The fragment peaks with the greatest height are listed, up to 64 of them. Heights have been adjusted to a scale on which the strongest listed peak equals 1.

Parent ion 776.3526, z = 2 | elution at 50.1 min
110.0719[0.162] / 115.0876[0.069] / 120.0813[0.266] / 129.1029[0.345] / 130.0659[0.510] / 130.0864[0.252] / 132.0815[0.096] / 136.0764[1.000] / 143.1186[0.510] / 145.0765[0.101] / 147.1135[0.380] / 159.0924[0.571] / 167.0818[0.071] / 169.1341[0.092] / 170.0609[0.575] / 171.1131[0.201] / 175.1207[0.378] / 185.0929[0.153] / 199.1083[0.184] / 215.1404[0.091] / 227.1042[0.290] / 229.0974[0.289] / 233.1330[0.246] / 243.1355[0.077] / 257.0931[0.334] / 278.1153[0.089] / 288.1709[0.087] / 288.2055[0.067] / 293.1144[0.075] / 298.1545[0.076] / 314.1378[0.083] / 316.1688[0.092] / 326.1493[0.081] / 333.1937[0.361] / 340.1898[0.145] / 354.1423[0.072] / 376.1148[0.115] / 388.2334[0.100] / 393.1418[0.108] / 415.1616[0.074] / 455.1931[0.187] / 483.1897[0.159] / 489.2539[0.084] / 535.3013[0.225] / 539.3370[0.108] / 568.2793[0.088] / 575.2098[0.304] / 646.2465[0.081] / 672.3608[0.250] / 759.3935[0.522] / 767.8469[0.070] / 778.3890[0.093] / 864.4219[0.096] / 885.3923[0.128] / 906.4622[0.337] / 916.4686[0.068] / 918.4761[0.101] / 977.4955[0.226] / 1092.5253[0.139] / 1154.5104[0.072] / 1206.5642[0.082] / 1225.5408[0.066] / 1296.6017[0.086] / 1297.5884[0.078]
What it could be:
1. [-17.0265]-QAYNDAFSHFNVR	firm
Elemental formula: C70H94N20O21
Calculated monoisotopic mass: 1550.6902 Da
Precursor mass error: +0.3 ppm
Share of listed intensity explained: 35%
Backbone bonds with an ion: 9 of 12
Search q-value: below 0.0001
Neutral mass: 1550.691 Da
Fragment ions:
110.0719,H immonium
120.0813,F immonium
136.0764,Y immonium
175.1207,y1
388.2334,y3
393.1418,YND internal
489.2539,y8^2
535.3013,y4
575.2098,b5
646.2465,b6
672.3608,y5
759.3935,y6
767.8469,p-NH3^2
906.4622,y7
977.4955,y8
1092.5253,y9
1206.5642,y10

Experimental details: Proteolysis was carried out with trypsin. Note that fragmentation was by HCD.